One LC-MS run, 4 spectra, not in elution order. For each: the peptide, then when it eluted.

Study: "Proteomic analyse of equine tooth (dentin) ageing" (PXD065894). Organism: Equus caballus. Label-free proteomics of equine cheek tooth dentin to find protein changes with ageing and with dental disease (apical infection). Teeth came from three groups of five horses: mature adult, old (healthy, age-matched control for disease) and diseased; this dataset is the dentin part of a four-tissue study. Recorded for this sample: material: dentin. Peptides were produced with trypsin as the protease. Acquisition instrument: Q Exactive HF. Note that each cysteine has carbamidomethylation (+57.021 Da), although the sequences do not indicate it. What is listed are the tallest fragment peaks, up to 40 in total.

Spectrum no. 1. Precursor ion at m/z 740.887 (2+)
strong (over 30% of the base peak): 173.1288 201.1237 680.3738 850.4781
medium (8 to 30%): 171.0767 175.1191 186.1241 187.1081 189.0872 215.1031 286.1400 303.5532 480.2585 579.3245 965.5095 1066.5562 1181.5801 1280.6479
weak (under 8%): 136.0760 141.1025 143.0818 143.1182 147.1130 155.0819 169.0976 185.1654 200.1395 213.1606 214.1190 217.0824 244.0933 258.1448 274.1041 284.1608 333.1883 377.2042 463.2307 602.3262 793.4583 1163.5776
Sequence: SIVDTN(+0.98)GITVFGTR
Match probability: 99%
Explained peaks:
- 173.1288: a2
- 201.1237: b2
- 680.3738: y6
- 850.4781: y8
- 1181.5801: y11
- 187.1081: VD-CO internal
- 1066.5562: y10
- 215.1031: VD internal
- 175.1191: y1
- 1280.6479: y12
- 965.5095: y9
- 480.2585: y4
- 189.0872: DT-CO internal
- 286.1400: N(+0.98)GI internal
- 579.3245: y5
- 333.1883: y3
- 793.4583: y7
- 217.0824: DT internal
- 213.1606: IV internal
- 463.2307: y4-NH3
- 185.1654: IV-CO internal
- 1163.5776: y11-H2O
- 274.1041: TN(+0.98)G internal
Eluted at 60.9 min

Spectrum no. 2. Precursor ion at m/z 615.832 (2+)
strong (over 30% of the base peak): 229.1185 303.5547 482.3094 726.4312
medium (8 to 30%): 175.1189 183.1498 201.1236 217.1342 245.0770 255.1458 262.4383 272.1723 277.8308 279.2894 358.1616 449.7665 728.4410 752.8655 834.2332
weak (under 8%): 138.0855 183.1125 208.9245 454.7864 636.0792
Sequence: LDEFPFPLPR
Match probability: 99%
Explained peaks:
- 726.4312: y6
- 229.1185: b2
- 482.3094: y4
- 358.1616: b3
- 245.0770: DE internal
- 255.1458: y2-NH3
- 201.1236: a2
- 272.1723: y2
- 175.1189: y1
Eluted at 69.1 min

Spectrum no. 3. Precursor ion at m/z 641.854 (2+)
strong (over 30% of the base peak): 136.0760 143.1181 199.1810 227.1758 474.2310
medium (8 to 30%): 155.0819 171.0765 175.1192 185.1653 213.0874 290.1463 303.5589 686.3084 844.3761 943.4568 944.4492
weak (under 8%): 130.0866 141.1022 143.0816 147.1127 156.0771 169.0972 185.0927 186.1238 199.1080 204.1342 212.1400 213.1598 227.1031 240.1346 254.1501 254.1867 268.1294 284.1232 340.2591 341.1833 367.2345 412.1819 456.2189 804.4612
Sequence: LLIVSAPDPSN(+0.98)R
Match probability: 98%
Explained peaks:
- 474.2310: y4
- 227.1758: b2
- 199.1810: a2
- 175.1192: y1
- 844.3761: y8
- 290.1463: y2
- 185.1653: IV-CO internal
- 213.0874: PD internal
- 686.3084: y6
- 943.4568: y9
- 213.1598: IV internal
- 141.1022: AP-CO internal
- 340.2591: b3
- 185.0927: PS internal
- 169.0972: AP internal
- 456.2189: y4-H2O
- 284.1232: APD internal
Eluted at 50.1 min

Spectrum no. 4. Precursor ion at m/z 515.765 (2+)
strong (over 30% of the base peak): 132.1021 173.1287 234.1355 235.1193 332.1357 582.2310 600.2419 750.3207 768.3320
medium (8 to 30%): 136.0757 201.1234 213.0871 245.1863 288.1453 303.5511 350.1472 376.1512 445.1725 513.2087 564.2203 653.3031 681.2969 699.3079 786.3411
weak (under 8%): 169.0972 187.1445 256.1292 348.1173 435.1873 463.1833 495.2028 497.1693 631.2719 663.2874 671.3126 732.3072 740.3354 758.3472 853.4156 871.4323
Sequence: HPDYSVSLL
Match probability: 99%
Explained peaks:
- 235.1193: b2
- 332.1357: b3-H2O
- 173.1287: SL-CO internal
- 132.1021: y1
- 768.3320: b7-H2O
- 582.2310: b5-H2O
- 600.2419: b5
- 213.0871: PD internal
- 376.1512: PDY internal
- 786.3411: b7
- 513.2087: b4
- 201.1234: SL internal
- 245.1863: y2
- 681.2969: b6-H2O
- 136.0757: imm(Y)
- 699.3079: b6
- 350.1472: b3
- 495.2028: b4-H2O
- 463.1833: PDYS internal
- 671.3126: a6
- 758.3472: a7
Eluted at 53.4 min